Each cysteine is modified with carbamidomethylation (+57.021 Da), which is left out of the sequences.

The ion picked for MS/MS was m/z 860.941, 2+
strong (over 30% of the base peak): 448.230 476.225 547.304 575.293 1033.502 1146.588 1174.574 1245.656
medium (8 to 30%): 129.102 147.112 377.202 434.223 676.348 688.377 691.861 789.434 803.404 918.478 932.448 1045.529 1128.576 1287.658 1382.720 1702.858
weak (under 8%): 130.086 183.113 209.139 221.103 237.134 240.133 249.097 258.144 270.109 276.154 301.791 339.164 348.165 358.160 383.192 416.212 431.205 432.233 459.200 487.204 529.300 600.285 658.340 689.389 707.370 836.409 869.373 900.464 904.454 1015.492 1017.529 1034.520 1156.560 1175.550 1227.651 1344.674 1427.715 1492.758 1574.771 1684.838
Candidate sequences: {"[-17.0265]-QVQHVIDEIELGTEK": "99%"}
Modifications: cyclisation to pyroglutamate on the N-terminus
Explained intensity: 93%
Cleavages seen: 12 of 14
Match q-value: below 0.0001
Protein: Uncharacterized protein (SMACR_08935, A0A8S8ZPW9)
Location: 492-506
Organism: Sordaria macrospora
Neutral mass: 1719.867 Da
Residues whose order the peaks leave open: Q1-Q3
Marked peaks: 129.102 y1-H2O+ | 130.086 y1-NH3+ | 147.112 y1+ | 183.113 a2+ | 209.139 internal HV-CO | 237.134 internal HV | 258.144 y2-H2O+ | 276.154 y2+ | 339.164 b3+ | 358.160 internal IDE | 377.202 y3+ | 416.212 y4-H2O+ | 434.223 y4+ | 448.230 a4+ | 459.200 b4-NH3+ | 476.225 b4+ | 487.204 internal DEIE | 529.300 y5-H2O+ | 547.304 y5+ | 575.293 b5+ | 658.340 y6-H2O+ | 676.348 y6+ | 688.377 b6+ | 691.861 y12++ | 789.434 y7+ | 803.404 b7+ | 900.464 y8-H2O+ | 904.454 a8+ | 918.478 y8+ | 932.448 b8+ | 1015.492 y9-H2O+ | 1017.529 a9+ | 1033.502 y9+ | 1045.529 b9+ | 1128.576 y10-H2O+ | 1146.588 y10+ | 1156.560 b10-H2O+ | 1174.574 b10+ | 1227.651 y11-H2O+ | 1245.656 y11+ | 1287.658 b11+ | 1344.674 b12+ | 1382.720 y12+ | 1427.715 b13-H2O+ | 1492.758 y13-H2O+ | 1574.771 b14+

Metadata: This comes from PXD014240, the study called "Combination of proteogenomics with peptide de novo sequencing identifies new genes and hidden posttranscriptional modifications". Organism(s): Sordaria macrospora. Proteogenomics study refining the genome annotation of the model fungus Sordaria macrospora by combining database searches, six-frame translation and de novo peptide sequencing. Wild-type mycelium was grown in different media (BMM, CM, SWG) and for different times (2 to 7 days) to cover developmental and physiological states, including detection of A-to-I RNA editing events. Recorded for this sample: strain: R19027 (wild type); genotype: wild type; genome: PRJNA391581; material: mycelium; time: 7 days; medium: BMM liquid medium; method: trypsin digestion, pH 8. Enzyme used for proteolysis: trypsin.